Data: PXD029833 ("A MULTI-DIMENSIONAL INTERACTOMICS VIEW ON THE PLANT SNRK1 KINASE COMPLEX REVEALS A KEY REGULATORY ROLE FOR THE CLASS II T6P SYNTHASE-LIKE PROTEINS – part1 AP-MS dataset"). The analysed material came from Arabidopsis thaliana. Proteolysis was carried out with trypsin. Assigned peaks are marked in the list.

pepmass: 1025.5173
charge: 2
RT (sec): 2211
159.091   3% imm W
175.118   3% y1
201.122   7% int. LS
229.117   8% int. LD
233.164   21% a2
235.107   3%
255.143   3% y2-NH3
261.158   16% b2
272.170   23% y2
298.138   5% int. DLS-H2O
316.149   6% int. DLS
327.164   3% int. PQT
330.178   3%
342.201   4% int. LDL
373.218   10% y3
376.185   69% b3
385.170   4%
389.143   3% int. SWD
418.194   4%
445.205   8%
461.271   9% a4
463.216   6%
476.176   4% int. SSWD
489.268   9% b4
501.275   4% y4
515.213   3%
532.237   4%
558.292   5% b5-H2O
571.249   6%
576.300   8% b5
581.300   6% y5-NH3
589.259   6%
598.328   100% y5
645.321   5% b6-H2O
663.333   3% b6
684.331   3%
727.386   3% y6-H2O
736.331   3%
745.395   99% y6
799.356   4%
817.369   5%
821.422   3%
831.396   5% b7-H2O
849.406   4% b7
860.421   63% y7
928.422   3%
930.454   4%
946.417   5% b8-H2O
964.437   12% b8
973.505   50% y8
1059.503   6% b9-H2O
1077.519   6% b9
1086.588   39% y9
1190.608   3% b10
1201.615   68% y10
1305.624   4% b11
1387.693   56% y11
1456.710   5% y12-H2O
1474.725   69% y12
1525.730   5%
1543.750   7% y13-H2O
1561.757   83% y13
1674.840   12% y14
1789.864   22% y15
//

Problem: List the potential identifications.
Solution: FLDLSSWDLLDFPQTPR
Certainty: 99%

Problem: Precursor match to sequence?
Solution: Theoretical m/z = 1025.5176, thus error = -0.3 ppm.

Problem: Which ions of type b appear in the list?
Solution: b2, b3, b4, b5, b6, b7, b8, b9, b10 and b11.

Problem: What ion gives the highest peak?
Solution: It is y5 at m/z 598.328: the last 5 residues (PQTPR), charge 1+.